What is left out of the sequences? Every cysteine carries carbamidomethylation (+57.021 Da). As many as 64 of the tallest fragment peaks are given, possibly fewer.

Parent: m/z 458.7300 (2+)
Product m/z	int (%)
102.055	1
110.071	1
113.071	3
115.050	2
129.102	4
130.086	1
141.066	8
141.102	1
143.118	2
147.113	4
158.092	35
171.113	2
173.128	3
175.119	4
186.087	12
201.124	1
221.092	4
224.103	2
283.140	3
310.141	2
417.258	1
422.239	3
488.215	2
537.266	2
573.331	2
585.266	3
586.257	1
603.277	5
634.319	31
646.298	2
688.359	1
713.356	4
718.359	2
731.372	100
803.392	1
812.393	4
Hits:
* NAPPDFQK (almost certain, 99%)
Modified residues: none
Mass error: +0.5 ppm
Matched intensity: 80%
Precursor neutral mass: 915.445 Da
Stretches of unproven order: N1-A2, F6-Q7
Annotation: {"129.102": "y1-H2O", "130.086": "y1-NH3", "147.113": "y1", "158.092": "a2", "186.087": "b2", "283.140": "b3", "310.141": "internal PPD", "422.239": "y3", "488.215": "internal PDFQ", "537.266": "y4", "585.266": "internal PPDFQ", "634.319": "y5", "713.356": "y6-H2O", "731.372": "y6"}

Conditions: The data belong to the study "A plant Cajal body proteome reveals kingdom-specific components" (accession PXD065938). Species sampled: Nicotiana benthamiana. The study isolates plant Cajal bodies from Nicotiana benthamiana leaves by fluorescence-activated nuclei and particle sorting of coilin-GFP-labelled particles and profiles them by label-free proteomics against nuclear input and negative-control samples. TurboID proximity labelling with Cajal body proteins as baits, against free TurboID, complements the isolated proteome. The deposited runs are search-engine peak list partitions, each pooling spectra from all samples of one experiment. Conditions of this sample: material: leaf nuclear fractions and isolated Cajal bodies; extract: fluorescence-activated sorted nuclei and particles, crosslink reversed; method: label-free, Orbitrap Exploris 480, top20 HCD; pooled peak list. Digest: trypsin. Where isotope peaks gave a fragment's charge, it was converted to its singly charged m/z.